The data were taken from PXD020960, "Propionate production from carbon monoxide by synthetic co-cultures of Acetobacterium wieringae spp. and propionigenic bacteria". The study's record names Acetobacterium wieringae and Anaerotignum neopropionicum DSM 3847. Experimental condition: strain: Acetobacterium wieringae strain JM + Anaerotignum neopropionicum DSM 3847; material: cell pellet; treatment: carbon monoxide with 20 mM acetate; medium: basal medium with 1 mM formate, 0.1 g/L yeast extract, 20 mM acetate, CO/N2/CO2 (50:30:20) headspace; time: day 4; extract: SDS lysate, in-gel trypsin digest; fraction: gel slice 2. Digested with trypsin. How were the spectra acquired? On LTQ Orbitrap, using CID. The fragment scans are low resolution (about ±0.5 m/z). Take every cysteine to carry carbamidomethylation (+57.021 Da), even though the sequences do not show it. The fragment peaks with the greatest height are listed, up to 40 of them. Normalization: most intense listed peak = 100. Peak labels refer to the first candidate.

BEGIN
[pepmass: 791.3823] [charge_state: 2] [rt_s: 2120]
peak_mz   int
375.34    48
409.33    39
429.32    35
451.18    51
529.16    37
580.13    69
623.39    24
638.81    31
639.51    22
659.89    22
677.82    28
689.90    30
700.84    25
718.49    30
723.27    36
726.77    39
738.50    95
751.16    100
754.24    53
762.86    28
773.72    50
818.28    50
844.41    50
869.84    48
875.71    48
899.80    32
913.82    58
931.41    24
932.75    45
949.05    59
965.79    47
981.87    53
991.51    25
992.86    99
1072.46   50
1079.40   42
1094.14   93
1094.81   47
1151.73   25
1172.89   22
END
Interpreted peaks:
* 451.18 = y3
* 580.13 = y4
* 738.50 = y6
* 762.86 = y13++
* 844.41 = b8
* 931.41 = b9
Suggested sequence: GLAFVDQLSAEEM(ox)R
Probability: 0.90
Alternative assignments: n/a
Modified residues: oxidation on M13; Precursor error: -0.3 ppm; Share of listed intensity explained: 18%; Bonds covered: 5 of 13; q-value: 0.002; Neutral mass: 1580.750 Da